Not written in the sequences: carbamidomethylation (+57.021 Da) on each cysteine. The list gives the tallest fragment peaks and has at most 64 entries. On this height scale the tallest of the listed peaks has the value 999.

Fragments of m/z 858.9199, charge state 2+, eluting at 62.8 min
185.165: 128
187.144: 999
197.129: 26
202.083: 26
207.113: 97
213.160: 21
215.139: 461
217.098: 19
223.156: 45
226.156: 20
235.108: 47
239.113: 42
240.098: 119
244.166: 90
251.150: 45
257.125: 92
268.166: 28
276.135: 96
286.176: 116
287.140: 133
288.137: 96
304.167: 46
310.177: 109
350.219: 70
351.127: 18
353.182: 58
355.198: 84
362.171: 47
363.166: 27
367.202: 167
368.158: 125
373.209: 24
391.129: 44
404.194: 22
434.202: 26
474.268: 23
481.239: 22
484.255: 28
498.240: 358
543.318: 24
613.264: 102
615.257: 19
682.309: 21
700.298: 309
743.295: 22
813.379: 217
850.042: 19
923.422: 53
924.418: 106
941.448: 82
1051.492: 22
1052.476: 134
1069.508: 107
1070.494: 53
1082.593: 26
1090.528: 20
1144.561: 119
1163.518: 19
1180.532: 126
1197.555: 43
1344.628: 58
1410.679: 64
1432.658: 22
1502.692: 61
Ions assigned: 187.144 (a2), 197.129 (b2-H2O), 207.113 (int. SF-CO), 215.139 (b2), 217.098 (int. SF-H2O), 235.108 (int. SF), 257.125 (int. QQ), 268.166 (b3-H2O), 276.135 (int. FQ), 286.176 (b3), 310.177 (y2), 355.198 (b4-H2O), 363.166 (int. SFQ), 367.202 (y3), 373.209 (b4), 391.129 (int. SDMG), 404.194 (int. FQQ), 434.202 (int. ASFQ), 498.240 (y4), 613.264 (y5), 700.298 (y6), 813.379 (y7), 923.422 (y8-H2O), 924.418 (y8-NH3), 941.448 (y8), 1051.492 (y9-H2O), 1052.476 (y9-NH3), 1069.508 (y9), 1180.532 (y10-NH3), 1197.555 (y10), 1344.628 (y11), 1502.692 (y13)
Hits:
#1 TIASFQQQLSDMGYK - 99%
Modified residues: none
Calculated mass: 1715.8189 Da
Error: +3.7 ppm
Residues the ladder does not order: T1-I2, Y14-K15

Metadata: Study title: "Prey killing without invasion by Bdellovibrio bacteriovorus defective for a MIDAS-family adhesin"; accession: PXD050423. Digested with trypsin. Which instrument and fragmentation? Q Exactive and HCD.